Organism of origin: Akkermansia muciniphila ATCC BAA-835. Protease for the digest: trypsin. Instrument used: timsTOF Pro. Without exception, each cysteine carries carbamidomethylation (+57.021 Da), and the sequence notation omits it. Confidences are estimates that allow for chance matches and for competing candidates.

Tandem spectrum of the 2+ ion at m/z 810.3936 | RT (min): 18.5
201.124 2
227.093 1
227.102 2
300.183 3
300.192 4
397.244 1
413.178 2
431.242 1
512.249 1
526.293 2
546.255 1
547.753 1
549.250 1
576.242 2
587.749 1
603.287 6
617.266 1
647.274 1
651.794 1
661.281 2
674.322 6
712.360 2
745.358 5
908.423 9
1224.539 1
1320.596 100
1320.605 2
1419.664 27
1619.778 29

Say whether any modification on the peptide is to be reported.
No, none.

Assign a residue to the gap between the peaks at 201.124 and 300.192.
Between the peaks lies a gap of 99.068, matching valine (V), for which the residue mass is 99.068.

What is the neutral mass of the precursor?
First m/z − 1.00728, then × 2: 1618.773 Da.

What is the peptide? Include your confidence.
SIVPEWYAAGDFHK (confidence 99%)

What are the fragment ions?
201.124 -> b2; 300.192 -> b3; 397.244 -> b4; 413.178 -> int. PEW; 431.242 -> y3; 512.249 -> int. VPEW; 526.293 -> b5; 547.753 -> y9(2+); 576.242 -> int. PEWY; 603.287 -> y5; 651.794 -> y11-18(2+); 674.322 -> y6; 712.360 -> b6; 745.358 -> y7; 908.423 -> y8; 1320.605 -> y11; 1419.664 -> y12; 1619.778 -> parent